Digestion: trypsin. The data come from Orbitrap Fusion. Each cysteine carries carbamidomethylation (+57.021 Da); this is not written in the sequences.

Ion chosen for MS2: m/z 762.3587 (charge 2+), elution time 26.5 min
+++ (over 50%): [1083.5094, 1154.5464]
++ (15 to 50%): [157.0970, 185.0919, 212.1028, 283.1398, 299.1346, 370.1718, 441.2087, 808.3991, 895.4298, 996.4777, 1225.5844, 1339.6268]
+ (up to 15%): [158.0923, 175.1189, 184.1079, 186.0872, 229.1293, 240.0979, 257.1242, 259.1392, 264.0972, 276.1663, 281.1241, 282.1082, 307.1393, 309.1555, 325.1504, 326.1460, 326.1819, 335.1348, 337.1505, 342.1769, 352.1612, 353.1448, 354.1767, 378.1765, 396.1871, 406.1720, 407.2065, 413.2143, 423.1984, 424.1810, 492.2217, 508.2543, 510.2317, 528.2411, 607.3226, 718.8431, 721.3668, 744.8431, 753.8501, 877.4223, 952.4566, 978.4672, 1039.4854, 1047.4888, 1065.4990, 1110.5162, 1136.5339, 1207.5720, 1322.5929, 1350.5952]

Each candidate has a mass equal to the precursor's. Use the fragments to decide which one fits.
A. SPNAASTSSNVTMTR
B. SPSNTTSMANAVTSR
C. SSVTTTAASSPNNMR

A, SPNAASTSSNVTMTR. Matched b and y ion counts: 19 for A, 4 for B and 2 for C.

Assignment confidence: confident
Matched peaks:
1083.5094	y_10
1154.5464	y_11
996.4777	y_9
370.1718	b_4
895.4298	y_8
1225.5844	y_12
157.0970	a_2
299.1346	b_3
185.0919	b_2
1339.6268	y_13
808.3991	y_7
212.1028	PN internal
283.1398	PNA internal
441.2087	b_5
281.1241	b_3-H2O
508.2543	y_4
342.1769	a_4
282.1082	b_3-NH3
413.2143	a_5
423.1984	b_5-H2O
396.1871	y_7-NH3²⁺
721.3668	y_6
186.0872	NA internal
354.1767	PNAA internal
424.1810	b_5-NH3
352.1612	b_4-H2O
184.1079	PN-CO internal
175.1189	y_1
407.2065	y_3
1065.4990	y_10-H2O
607.3226	y_5
1136.5339	y_11-H2O
276.1663	y_2
353.1448	b_4-NH3
158.0923	y_1-NH3
718.8431	y_14²⁺
257.1242	NAA internal
510.2317	b_6-H2O
753.8501	precursor-NH3²⁺
528.2411	b_6
1207.5720	y_12-H2O
978.4672	y_9-H2O
1322.5929	y_13-NH3
259.1392	y_2-NH3
877.4223	y_8-H2O